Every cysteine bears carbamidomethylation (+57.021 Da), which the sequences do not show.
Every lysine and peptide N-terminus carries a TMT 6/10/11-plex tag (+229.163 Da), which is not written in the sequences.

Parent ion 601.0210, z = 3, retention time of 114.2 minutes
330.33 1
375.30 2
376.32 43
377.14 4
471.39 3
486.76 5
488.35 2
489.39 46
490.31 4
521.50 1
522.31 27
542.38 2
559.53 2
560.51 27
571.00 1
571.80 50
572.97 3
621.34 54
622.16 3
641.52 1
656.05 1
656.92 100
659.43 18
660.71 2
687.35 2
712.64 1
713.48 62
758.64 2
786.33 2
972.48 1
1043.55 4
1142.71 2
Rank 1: DENVVGEAVVAIK (confident, 99%)
Modifications: only the fixed ones
Chemical formula: C74[13C]8H139N17[15N]2O25
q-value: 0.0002
Protein: AP-3 complex subunit beta (PAPYR_3863, A0ABQ8URH9)
Residues: 497-509
Species: Paratrimastix pyriformis
Order taken from the database: D1-V5, G6-E7
Fragment annotation:
  376.32 y1
  377.14 y1 iso1
  486.76 b7^2
  489.39 y2
  490.31 y2 iso1
  522.31 b8^2
  560.51 y3
  571.80 b9^2
  621.34 b10^2
  656.92 b11^2
  659.43 y4
  713.48 b12^2
  758.64 y5
  786.33 b5
  972.48 b7
  1043.55 b8
  1142.71 b9

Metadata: The sample analysed here came from Paratrimastix pyriformis. Recorded for this sample: material: cells; tmt channels: differential centrifugation subcellular fractions (LOPIT). Protease used: trypsin. For these measurements the instrument was Orbitrap Fusion and fragmentation was done by CID. Low-resolution MS/MS; allow 0.5 m/z on fragment masses.